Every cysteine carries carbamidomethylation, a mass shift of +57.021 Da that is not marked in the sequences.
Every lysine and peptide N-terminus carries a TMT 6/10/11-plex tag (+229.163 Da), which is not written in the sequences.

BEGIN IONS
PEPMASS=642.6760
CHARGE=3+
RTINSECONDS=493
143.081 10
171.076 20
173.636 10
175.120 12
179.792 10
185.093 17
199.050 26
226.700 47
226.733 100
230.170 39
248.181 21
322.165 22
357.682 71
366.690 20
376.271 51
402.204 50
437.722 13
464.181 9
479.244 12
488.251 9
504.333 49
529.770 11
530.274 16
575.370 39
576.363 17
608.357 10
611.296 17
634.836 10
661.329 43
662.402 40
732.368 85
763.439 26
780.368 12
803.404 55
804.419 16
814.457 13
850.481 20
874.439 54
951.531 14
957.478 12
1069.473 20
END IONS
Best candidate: ASDASAAATTSTSAQK
How sure: almost certain
Calculated monoisotopic mass: 1925.0107 Da
Precursor error: -2.4 ppm
Backbone bonds with an ion: 11 of 15
Explained peaks: 376.271 [y(1)] | 504.333 [y(2)] | 575.370 [y(3)] | 662.402 [y(4)] | 763.439 [y(5)] | 850.481 [y(6)] | 951.531 [y(7)] | 661.329 [b(5)] | 732.368 [b(6)] | 803.404 [b(7)] | 874.439 [b(8)] | 804.419 [y(15)-H2O++] | 957.478 [b(9)-H2O] | 143.081 [int(AA)] | 230.170 [cleaved tag] | 576.363 [y(3) isotope]

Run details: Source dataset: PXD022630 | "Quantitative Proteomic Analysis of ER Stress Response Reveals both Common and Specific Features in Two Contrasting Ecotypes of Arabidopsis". The sample under study is from Arabidopsis thaliana. Sample details: material: whole seedlings. The protease used was trypsin. Fragment spectra were generated by HCD and measured on Q Exactive.